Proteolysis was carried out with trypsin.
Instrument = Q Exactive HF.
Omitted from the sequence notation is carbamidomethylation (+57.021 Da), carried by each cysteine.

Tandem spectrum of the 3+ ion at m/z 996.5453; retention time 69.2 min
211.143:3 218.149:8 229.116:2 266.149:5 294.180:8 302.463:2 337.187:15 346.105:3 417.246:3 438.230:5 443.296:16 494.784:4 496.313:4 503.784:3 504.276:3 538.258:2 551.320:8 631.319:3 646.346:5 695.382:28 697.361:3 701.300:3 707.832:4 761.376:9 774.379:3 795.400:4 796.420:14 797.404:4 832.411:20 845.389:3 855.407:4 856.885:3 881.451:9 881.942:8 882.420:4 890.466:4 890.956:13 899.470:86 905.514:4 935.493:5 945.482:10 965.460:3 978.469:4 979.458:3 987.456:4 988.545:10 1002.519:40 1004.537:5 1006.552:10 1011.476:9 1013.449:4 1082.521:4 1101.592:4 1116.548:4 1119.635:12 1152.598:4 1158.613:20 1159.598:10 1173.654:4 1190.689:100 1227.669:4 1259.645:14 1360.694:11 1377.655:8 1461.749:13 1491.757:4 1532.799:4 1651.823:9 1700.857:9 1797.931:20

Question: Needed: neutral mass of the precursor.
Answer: The calculation (m/z − 1.00728) × 3 returns 2986.614 Da.

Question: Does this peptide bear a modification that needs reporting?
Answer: No, there is none to report.

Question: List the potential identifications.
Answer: KGPGANGIPITLAPPAATTTGVGLADTQAQAK - 99%

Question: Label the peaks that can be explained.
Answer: 1190.689 b13; 899.470 y19 2+; 1002.519 y10; 695.382 b8; 832.411 y8; 1797.931 y19; 1158.613 y12; 337.187 int(APPA); 1259.645 y13; 890.956 y19-NH3 2+; 1461.749 y15; 1119.635 b12; 1360.694 y14; 945.482 y9; 988.545 b11-H2O; 1006.552 b11; 761.376 y7; 1700.857 y18; 218.149 y2; 551.320 b12-H2O 2+; 266.149 b3-NH3; 438.230 int(PPAAT); 646.346 y6; 935.493 b21-NH3 2+; 1532.799 y16; 494.784 b11-H2O 2+; 1101.592 y11; 1173.654 b13-NH3; 496.313 int(PITLA); 905.514 b10; 890.466 y19-H2O 2+; 417.246 y4; 211.143 int(IP); 503.784 b11 2+

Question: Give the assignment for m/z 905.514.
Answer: For m/z 905.514, the assignment is b10: the first 10 residues (KGPGANGIPI), charge 1+.

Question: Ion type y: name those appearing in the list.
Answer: y2, y4, y6, y7, y8, y9, y10, y11, y12, y13, y14, y15, y16, y18 and y19.

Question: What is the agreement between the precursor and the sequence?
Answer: By calculation the m/z is 996.5435, which means an error of +1.8 ppm.

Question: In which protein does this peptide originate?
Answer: Kinesin-like protein unc-104 (A0A7M7M2Q6), residues 1774 to 1805 (not unique: other genes encoding it, 24).